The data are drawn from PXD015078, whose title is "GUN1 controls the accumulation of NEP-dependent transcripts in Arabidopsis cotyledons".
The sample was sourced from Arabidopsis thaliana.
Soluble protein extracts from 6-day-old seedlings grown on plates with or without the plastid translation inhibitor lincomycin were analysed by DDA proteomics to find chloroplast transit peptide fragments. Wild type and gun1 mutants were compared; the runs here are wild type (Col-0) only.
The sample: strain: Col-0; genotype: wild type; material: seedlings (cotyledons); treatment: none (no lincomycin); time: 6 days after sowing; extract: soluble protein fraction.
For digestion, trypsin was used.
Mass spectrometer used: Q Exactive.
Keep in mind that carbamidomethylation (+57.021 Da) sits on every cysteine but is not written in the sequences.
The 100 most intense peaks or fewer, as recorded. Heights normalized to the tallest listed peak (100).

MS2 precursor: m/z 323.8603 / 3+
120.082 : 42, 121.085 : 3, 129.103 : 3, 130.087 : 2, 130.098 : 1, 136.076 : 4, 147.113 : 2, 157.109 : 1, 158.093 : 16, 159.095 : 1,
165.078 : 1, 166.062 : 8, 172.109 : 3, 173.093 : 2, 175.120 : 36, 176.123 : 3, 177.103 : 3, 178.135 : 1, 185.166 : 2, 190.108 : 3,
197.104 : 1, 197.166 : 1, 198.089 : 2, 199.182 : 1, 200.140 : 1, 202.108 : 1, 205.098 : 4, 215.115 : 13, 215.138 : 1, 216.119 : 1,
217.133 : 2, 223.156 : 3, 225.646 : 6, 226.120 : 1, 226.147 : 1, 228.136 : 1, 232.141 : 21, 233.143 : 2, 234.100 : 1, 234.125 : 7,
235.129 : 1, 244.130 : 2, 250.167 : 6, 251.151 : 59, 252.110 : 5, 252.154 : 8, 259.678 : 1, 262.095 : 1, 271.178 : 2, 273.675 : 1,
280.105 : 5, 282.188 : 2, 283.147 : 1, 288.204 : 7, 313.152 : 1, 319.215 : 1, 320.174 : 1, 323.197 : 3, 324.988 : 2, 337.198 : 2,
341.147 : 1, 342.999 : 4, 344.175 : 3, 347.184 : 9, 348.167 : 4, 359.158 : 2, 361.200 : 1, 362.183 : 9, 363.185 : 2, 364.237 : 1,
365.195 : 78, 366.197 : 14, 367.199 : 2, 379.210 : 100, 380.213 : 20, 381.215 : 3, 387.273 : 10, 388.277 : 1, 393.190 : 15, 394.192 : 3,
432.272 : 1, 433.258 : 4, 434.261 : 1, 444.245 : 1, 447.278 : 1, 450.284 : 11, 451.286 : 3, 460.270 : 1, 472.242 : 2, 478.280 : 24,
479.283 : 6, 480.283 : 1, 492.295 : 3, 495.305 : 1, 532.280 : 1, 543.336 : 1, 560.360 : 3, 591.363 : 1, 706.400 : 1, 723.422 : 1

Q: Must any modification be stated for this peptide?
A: No.

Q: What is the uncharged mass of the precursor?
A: 968.559 Da; that is (m/z − 1.00728) times 3.

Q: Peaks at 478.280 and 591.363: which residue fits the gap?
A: The interval measures 113.083 and matches leucine or isoleucine (L/I), residue mass 113.084.

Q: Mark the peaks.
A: 120.08 [immonium F], 121.09 [immonium F isotope], 157.11 [y1-H2O], 158.09 [y1-NH3], 159.10 [y1-NH3 isotope], 175.12 [y1], 176.12 [y1 isotope], 177.10 [int(FG-CO)], 190.11 [y3++], 200.14 [int(NL-CO)], 205.10 [int(FG)], 215.12 [y2-NH3], 216.12 [y2-NH3 isotope], 223.16 [a2], 228.14 [int(NL)], 232.14 [y2], 233.14 [y2 isotope], 251.15 [b2], 252.11 [int(HN)], 252.15 [b2 isotope], 337.20 [a3], 347.18 [b3-H2O], 348.17 [b3-NH3], 361.20 [y3-H2O], 362.18 [y3-NH3], 363.19 [y3-NH3 isotope], 365.20 [b3], 366.20 [b3 isotope], 367.20 [b3 2nd isotope], 379.21 [y3], 380.21 [y3 isotope], 381.22 [y3 2nd isotope], 450.28 [a4], 451.29 [a4 isotope], 460.27 [b4-H2O], 478.28 [b4], 479.28 [b4 isotope], 480.28 [b4 2nd isotope], 492.30 [y4], 591.36 [b5]

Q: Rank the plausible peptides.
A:
  IHNLIFGR 0.99